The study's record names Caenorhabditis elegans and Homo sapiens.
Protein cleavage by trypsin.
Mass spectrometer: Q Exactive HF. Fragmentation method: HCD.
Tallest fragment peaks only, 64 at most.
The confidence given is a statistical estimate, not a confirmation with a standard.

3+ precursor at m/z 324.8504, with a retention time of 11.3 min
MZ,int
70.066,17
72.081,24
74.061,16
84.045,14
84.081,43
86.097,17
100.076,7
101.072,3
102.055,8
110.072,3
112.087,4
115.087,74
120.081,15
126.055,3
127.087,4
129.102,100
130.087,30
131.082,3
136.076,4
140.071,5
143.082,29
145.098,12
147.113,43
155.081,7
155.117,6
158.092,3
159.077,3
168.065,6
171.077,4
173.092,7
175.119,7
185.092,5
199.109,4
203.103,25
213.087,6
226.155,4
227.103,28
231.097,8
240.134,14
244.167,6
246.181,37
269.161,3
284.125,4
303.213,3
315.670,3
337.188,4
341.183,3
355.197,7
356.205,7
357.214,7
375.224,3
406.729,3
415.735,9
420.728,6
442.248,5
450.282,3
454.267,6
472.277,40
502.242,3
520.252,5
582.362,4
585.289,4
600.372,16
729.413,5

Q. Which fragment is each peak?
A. 147.113 is y1, 74.061 is y1++, 246.181 is y2, 375.224 is y3, 472.277 is y4, 600.372 is y5, 729.413 is y6, 415.735 is y7++, 143.082 is b2, 129.102 is y1-H2O, 130.087 is y1-NH3, 357.214 is y3-H2O, 454.267 is y4-H2O, 582.362 is y5-H2O, 356.205 is y6-H2O++, 406.729 is y7-H2O++, 442.248 is y8-H2O++, 115.087 is a2, 145.098 is AT-CO internal, 155.081 is AT-H2O internal, 173.092 is AT internal, 199.109 is PE-CO internal, 203.103 is TE-CO internal, 213.087 is TE-H2O internal, 226.155 is KP internal, 227.103 is PE internal, 231.097 is TE internal, 337.188 is EKP-H2O internal, 355.197 is EKP internal, 70.066 is Imm-P, 72.081 is Imm-V, 84.045 is Imm-E-H2O, 84.081 is Imm-K-NH3, 102.055 is Imm-E

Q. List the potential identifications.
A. AATEKPEVK (secure)